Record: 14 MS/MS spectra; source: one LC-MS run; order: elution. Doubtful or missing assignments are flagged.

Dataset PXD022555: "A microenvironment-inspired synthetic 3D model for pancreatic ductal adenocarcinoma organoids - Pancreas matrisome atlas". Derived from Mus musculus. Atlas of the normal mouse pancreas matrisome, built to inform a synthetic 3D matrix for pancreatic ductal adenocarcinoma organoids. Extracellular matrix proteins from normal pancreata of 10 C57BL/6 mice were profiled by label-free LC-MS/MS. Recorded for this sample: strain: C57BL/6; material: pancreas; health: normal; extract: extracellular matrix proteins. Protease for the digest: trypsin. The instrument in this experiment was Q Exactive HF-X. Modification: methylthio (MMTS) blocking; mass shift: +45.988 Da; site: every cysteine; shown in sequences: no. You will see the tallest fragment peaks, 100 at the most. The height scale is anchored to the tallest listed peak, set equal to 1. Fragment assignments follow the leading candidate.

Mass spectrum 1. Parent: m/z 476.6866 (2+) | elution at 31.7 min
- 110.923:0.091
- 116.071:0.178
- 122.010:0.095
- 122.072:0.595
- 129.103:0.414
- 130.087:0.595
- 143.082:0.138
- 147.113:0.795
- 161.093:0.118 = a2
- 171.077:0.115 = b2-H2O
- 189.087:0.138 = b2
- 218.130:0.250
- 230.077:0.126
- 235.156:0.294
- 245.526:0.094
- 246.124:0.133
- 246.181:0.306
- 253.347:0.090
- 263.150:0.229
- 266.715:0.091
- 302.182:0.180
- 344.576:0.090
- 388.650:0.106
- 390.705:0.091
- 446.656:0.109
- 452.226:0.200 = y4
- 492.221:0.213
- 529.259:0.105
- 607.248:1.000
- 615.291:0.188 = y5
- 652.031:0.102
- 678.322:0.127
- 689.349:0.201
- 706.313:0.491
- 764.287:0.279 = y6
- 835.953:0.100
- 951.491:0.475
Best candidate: STCYGGYR 0.90
Precursor mass error: +0.8 ppm

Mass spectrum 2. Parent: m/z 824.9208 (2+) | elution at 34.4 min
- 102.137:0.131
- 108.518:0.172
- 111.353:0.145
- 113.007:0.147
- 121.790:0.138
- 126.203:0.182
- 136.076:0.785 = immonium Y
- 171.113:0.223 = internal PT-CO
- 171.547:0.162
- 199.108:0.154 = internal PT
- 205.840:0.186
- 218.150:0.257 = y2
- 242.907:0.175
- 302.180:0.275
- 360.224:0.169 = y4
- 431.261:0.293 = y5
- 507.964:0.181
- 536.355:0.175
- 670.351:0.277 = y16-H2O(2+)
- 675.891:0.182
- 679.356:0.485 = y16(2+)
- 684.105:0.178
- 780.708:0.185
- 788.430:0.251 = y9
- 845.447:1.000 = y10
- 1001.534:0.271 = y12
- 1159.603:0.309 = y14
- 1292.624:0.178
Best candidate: AGYPTGTGVGSQAAAAAAK 0.90
Precursor mass error: +3.3 ppm

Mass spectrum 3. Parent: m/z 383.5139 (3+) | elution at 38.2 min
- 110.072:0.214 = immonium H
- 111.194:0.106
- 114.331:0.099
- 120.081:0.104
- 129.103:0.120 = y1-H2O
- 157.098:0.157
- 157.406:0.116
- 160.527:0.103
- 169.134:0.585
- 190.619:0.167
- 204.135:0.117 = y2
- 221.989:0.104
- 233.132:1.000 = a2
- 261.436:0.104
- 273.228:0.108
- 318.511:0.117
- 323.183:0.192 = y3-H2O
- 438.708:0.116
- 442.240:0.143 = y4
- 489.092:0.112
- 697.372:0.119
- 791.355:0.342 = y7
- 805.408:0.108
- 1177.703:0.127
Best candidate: M[Oxidation]IPSLCTHGK 0.90
Precursor mass error: +0.9 ppm

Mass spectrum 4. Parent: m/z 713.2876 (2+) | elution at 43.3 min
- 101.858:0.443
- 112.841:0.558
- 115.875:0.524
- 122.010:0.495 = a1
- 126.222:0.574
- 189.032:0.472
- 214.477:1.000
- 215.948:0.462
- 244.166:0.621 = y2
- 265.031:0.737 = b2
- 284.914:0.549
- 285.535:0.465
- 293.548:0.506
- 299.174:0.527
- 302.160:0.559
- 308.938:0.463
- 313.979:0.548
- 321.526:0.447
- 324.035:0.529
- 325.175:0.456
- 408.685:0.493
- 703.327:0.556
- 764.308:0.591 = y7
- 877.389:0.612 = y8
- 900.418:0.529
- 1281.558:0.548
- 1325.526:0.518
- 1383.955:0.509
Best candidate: CDVGGALGQGCEPK 0.90
Precursor mass error: +3.5 ppm

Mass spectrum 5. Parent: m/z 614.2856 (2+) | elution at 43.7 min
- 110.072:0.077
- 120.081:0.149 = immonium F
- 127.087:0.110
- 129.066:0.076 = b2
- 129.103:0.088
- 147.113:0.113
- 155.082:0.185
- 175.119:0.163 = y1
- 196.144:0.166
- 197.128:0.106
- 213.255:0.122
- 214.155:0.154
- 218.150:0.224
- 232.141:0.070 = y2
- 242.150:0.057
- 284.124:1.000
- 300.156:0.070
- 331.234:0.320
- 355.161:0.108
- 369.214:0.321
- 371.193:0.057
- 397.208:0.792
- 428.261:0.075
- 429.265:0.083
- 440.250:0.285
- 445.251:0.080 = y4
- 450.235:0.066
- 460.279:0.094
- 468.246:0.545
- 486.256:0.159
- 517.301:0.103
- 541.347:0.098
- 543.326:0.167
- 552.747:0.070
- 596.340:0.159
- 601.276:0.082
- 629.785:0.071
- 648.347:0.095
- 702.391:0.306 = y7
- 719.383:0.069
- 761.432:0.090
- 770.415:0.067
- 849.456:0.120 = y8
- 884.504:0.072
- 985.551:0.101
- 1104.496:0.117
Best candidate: AGTCFSGLVNGR 0.90
Precursor mass error: +2.5 ppm

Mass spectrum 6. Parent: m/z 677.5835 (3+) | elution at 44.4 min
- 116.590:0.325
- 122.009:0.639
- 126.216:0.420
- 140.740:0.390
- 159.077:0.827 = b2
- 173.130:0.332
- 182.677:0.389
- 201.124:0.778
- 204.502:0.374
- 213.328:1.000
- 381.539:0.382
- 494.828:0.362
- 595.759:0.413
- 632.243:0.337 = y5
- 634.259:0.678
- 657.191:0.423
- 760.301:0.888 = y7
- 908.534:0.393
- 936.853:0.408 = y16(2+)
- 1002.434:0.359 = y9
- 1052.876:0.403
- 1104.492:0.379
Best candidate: TGCTDINECEIGAHNCGR 0.60

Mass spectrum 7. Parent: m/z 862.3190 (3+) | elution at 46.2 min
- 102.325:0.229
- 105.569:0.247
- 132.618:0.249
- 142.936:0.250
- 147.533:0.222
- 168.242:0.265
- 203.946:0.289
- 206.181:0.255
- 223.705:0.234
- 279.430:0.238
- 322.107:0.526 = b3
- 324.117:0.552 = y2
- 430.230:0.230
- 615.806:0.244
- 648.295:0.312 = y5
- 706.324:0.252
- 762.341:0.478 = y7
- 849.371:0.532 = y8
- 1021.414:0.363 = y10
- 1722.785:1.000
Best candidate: SSM[Oxidation]VCAGGDGVTSSCNGDSGGPLNCR 0.60

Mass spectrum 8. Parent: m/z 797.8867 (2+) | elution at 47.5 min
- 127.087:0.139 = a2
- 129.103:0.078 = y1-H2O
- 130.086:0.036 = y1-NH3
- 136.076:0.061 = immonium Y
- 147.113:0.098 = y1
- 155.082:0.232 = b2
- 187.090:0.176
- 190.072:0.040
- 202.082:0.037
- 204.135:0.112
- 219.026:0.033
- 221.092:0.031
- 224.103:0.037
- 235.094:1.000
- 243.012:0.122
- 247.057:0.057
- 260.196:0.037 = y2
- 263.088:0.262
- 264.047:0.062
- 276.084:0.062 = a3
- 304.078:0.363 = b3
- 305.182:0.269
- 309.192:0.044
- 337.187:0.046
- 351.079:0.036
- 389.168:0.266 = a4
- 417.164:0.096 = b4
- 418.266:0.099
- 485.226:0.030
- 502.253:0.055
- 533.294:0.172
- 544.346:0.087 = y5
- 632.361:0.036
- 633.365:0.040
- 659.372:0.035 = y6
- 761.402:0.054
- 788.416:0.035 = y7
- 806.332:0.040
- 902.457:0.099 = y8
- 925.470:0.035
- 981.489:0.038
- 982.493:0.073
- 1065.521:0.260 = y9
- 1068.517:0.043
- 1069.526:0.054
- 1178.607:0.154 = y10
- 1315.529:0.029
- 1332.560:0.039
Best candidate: GPCIIYNEDNGIIK 0.99
Precursor mass error: +3.6 ppm
Likely also present: CICNSGYEVDITGK (2+), giving 204.135 [y2], 263.088 [b2], 305.182 [y3], 418.266 [y4], 533.294 [y5], 632.361 [y6], 761.402 [y7], 981.489 [y9], 1068.517 [y10]

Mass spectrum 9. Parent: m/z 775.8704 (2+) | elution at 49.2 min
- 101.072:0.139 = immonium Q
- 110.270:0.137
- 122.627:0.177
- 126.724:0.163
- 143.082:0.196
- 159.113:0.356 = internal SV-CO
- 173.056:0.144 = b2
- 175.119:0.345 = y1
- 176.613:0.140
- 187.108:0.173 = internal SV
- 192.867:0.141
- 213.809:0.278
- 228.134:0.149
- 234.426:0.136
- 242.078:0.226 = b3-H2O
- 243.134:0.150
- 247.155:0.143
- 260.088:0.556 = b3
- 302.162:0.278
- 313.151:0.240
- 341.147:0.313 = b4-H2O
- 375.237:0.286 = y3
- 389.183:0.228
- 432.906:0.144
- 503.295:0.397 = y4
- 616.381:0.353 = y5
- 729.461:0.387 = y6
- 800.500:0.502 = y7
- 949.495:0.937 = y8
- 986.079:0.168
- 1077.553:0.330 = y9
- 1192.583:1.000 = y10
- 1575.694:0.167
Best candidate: GDSVDQCALIQSIR 0.99
Precursor mass error: +2.2 ppm

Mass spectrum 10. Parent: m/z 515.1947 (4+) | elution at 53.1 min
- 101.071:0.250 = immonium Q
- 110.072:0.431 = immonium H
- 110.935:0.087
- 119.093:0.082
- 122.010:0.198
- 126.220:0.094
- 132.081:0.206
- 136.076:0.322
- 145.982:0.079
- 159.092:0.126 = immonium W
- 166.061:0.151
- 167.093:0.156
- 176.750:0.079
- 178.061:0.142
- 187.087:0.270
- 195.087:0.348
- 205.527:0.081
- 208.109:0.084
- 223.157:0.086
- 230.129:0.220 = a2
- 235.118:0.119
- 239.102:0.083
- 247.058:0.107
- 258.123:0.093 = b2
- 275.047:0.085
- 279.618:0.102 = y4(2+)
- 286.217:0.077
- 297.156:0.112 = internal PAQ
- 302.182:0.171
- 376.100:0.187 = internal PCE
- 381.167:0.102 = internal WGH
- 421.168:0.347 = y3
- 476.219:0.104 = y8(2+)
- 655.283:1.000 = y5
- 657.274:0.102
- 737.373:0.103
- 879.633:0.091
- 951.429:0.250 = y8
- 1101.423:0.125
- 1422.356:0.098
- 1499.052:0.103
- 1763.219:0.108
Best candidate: AWGHPCEMCPAQPHPCR 0.90
Precursor mass error: +0.9 ppm

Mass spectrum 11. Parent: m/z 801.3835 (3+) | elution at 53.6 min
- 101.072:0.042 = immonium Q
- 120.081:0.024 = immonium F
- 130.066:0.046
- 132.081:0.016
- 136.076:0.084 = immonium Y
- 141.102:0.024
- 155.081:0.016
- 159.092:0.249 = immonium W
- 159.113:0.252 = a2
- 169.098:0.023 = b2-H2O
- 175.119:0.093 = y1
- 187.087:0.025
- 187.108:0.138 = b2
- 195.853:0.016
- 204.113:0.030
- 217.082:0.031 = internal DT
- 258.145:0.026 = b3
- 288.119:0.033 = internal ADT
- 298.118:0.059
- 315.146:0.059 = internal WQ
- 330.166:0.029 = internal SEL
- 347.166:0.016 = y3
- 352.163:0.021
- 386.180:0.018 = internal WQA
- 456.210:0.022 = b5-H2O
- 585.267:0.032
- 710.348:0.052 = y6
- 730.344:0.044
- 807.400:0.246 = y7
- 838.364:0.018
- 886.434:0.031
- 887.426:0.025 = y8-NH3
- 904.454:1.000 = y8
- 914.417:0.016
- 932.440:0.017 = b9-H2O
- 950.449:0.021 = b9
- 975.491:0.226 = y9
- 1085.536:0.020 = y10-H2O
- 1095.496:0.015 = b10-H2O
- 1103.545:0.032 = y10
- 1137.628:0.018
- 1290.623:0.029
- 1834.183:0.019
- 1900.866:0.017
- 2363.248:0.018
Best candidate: SVADTFSELYWQAPPSYLGDR 0.99
Precursor mass error: +2.5 ppm

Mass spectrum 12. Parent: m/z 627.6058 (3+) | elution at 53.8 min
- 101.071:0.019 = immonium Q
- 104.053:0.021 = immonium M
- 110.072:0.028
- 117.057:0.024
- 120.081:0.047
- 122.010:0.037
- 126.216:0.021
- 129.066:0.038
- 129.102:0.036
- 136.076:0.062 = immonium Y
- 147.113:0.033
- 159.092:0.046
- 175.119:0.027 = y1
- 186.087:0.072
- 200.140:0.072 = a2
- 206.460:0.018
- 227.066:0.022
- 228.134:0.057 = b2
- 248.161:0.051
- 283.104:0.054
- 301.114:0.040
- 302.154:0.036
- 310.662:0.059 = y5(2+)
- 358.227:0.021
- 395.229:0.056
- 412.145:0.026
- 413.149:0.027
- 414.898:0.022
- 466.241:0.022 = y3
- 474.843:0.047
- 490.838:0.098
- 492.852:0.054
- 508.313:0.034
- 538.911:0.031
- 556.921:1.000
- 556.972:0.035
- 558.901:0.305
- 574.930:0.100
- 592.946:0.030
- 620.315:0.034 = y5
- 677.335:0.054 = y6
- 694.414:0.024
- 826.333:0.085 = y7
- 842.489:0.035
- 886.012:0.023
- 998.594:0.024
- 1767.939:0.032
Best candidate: NLIGTYMCICGPGYQR 0.90
Precursor mass error: +2.3 ppm

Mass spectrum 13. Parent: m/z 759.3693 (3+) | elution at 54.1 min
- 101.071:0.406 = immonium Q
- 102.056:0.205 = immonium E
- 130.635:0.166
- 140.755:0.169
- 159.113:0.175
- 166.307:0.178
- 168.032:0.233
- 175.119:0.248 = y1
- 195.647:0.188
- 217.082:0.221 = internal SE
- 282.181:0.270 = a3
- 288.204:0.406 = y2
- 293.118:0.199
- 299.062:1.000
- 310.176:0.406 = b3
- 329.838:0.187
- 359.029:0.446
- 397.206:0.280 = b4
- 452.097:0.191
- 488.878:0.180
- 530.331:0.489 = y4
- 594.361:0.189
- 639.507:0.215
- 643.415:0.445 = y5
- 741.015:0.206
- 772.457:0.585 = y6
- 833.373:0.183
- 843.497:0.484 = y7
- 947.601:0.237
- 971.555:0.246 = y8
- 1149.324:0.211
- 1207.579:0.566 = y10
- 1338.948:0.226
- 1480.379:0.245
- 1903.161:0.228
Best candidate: [Gln->pyro-Glu]-QVVSSSEQLQSCQAEIIELR 0.99
Precursor mass error: +1.6 ppm

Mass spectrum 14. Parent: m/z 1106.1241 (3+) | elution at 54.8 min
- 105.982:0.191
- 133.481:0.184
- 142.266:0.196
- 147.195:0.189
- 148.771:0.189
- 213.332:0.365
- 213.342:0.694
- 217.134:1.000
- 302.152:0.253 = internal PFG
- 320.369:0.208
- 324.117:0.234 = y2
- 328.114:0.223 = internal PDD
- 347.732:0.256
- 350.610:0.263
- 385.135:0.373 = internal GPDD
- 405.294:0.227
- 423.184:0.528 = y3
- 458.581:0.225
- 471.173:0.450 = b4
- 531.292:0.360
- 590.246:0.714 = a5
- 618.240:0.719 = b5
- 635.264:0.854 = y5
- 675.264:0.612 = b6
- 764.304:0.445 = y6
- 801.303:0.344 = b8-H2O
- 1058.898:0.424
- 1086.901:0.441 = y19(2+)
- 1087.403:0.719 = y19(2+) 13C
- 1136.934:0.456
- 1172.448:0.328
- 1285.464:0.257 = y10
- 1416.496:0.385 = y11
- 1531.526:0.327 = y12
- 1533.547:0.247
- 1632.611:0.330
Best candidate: [Gln->pyro-Glu]-QICPFGSGIIVGPDDSAVDMDECKEPDVCR 0.90
Precursor mass error: +3.3 ppm